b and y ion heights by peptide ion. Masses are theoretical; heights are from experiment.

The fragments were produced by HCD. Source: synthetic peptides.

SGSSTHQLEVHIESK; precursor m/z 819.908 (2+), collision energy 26
234.145 62 y2
363.187 71 y3
476.271 55 y4
557.231 45 b6
582.276 66 b11++
610.325 47 y10++
613.330 74 y5
638.818 35 b12++
685.290 51 b7
703.339 100 b13++
704.365 65 y12++
712.399 32 y6
746.855 46 b14++
747.881 45 y13++
798.374 43 b8
841.441 38 y7
927.417 53 b9
954.525 53 y8
1026.485 64 b10
1082.584 38 y9
1163.544 45 b11
1219.643 41 y10
1276.628 39 b12
1320.691 17 y11
1405.671 29 b13

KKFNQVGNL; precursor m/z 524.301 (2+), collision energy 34
132.102 100 y1
246.145 67 y2
257.197 36 b2
303.166 28 y3
373.221 22 b6++
401.732 17 b7++
402.235 31 y4
404.266 31 b3
458.754 72 b8++
518.309 19 b4
646.367 58 b5
745.436 94 b6
791.405 6 y7
802.457 69 b7
916.500 44 b8
919.500 25 y8

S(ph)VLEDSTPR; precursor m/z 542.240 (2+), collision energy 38
175.119 8 y1
267.074 10 b2
272.172 18 y2
373.219 6 y3
380.158 3 b3
409.206 1 y7++
460.251 58 y4
575.278 65 y5
704.321 100 y6
817.405 63 y7
916.473 4 y8

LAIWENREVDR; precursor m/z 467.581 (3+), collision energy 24
175.119 4 y1
185.128 16 b2
298.213 2 b3
394.704 5 y6++
459.225 13 y7++
552.265 68 y8++
608.807 100 y9++
644.326 56 y10++

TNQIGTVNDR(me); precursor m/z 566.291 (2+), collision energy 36
189.135 24 y1
216.098 23 b2
304.162 2 y2
344.156 23 b3
418.204 10 y3
457.241 1 b4
517.273 11 y4
618.321 10 y5
675.342 100 y6
788.426 36 y7
916.485 13 y8

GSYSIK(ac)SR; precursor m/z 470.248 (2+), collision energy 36
145.061 7 b2
175.119 12 y1
262.151 15 y2
273.174 2 y4++
308.124 1 b3
395.156 1 b4
432.257 46 y3
545.341 41 y4
632.373 100 y5
795.436 17 y6

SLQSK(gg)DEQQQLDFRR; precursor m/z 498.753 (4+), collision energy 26
175.119 3 y1
201.123 49 b2
239.648 35 y3++
297.161 2 y4++
329.182 9 b3
353.703 4 y5++
387.193 2 b6++
416.214 3 b4
417.733 17 y6++
451.714 1 b7++
478.288 2 y3
481.762 32 y7++
526.266 16 y11+++
545.791 30 y8++
555.276 100 y12+++
597.963 43 y13+++
610.313 26 y9++
635.657 6 y14+++
658.352 1 b5
667.826 59 y10++
773.379 1 b6
788.895 7 y11++
831.392 11 b13++
832.411 8 y12++

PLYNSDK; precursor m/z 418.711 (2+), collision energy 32
147.113 48 y1
211.144 36 b2
262.140 18 y2
349.172 54 y3
374.207 3 b3
463.215 40 y4
488.250 3 b4
626.278 100 y5
739.362 83 y6

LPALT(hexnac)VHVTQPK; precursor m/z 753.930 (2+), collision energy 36
147.113 6 y1
211.144 22 b2
244.166 100 y2
282.181 61 b3
355.203 19 y6++
372.224 7 y3
395.265 15 b4
473.272 28 y4
572.340 29 y5
709.399 65 y6
808.468 26 y7

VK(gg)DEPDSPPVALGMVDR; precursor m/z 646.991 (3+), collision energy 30
175.119 14 y1
290.146 2 y2
342.214 5 b2
389.214 4 y3
443.201 8 b7++
457.241 4 b3
479.263 11 y9++
491.727 13 b8++
520.255 9 y4
527.789 100 y10++
540.254 10 b9++
577.276 63 y5
586.283 14 b4
589.788 3 b10++
625.307 5 b11++
683.336 4 b5
690.360 34 y6
761.397 49 y7
798.363 10 b6
860.466 24 y8
885.395 53 b7
957.519 83 y9
982.448 3 b8
1054.571 6 y10
1249.606 4 b11

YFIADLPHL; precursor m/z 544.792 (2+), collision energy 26
269.161 5 y2
311.139 76 b2
366.214 38 y3
389.727 6 y7++
424.223 10 b3
463.261 3 y8++
479.298 10 y4
495.260 2 b4
594.325 20 y5
610.287 2 b5
665.362 70 y6
778.446 100 y7
925.514 13 y8